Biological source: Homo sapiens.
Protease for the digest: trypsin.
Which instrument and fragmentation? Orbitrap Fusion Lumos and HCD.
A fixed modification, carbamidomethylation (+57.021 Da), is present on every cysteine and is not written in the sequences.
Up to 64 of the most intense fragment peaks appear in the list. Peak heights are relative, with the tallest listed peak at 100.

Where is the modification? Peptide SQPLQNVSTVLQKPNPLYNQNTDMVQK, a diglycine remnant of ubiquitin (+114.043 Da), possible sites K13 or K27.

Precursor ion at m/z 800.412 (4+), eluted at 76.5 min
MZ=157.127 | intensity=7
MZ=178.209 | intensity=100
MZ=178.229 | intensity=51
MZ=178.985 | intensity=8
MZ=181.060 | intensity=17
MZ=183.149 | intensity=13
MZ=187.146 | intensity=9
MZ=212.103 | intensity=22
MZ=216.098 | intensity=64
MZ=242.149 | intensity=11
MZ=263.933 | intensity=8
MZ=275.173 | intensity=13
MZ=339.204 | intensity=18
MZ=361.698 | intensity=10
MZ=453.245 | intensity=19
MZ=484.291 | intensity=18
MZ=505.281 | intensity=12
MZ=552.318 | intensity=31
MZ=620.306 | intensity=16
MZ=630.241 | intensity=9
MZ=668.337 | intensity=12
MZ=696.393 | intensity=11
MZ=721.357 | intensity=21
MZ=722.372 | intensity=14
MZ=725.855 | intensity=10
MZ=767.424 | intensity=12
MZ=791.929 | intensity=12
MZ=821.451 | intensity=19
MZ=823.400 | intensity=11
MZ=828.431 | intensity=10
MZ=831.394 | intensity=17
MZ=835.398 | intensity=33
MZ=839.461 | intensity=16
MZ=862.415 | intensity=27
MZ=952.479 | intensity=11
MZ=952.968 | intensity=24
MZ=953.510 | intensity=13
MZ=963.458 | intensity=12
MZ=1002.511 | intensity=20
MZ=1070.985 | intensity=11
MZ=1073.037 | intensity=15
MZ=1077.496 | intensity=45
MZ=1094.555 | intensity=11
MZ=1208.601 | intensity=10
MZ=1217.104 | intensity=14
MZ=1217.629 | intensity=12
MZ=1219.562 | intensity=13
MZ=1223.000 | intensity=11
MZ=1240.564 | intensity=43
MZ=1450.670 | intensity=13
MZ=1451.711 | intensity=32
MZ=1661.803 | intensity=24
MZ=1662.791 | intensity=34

Putting the modification on K13 matches y6 at 721.357, y10 at 1240.564 and y14 at 1661.803; putting it on K27 does not. Position of the modification: K13. Written out: SQPLQNVSTVLQK[GG]PNPLYNQNTDMVQK.

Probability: 0.99
Annotated peaks:
- 216.098: b2
- 1077.496: y9
- 1240.564: y10
- 835.398: y7
- 552.318: int(PLQNV)
- 1661.803: y14
- 721.357: y6
- 453.245: int(PLQN)
- 339.204: int(QPL)
- 484.291: int(LQK[GG])
- 831.394: y14++
- 620.306: y5
- 1073.037: y17++
- 722.372: y24++++
- 275.173: y2
- 505.281: y4
- 963.458: y8
- 668.337: b6
- 952.479: y15++
- 725.855: y12++